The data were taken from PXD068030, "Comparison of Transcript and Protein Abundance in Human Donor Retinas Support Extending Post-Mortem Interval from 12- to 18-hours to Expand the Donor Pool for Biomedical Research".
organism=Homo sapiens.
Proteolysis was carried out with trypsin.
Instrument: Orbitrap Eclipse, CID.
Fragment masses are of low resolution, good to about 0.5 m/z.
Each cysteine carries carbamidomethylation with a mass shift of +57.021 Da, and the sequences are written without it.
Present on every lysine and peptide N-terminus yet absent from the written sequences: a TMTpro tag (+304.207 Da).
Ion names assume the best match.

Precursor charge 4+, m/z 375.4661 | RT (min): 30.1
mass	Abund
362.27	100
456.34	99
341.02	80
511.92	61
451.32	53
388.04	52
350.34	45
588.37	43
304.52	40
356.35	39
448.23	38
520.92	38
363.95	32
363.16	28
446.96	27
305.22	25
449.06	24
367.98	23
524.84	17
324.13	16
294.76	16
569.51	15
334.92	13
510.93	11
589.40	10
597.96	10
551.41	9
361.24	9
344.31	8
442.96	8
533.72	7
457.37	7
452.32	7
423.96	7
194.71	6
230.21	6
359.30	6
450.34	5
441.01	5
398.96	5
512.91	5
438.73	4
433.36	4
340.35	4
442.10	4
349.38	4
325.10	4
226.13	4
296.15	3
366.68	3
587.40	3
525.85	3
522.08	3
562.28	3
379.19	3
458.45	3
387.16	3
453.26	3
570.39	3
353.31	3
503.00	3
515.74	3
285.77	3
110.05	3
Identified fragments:
- 451.32: y1 +K
- 388.04: y3(2+) +WH
- 520.92: y5(2+) +EH
- 569.51: y6(2+) +P
- 362.27: b1 +G
- 524.84: b6(2+)
- 350.34: b6(3+)
- 294.76: y2(2+) or b3(2+)
- 456.34: y4(2+) or b5(2+)
- 588.37: y2 or b3
- 110.05: imm. H
- 452.32: y1 M+1
Peptide: GPEHWHK
Est. probability: 0.99
Mods: only the fixed ones
Chemical formula: C57[13C]14H105N15[15N]4O16
Mass error: +1.0 ppm
Intensity explained: 43%
Bond coverage: 4 of 6
Precursor neutral mass: 1497.835 Da
Cleavage: one end was not made by the enzyme
Order not shown by the fragments: E3-H4, W5-H6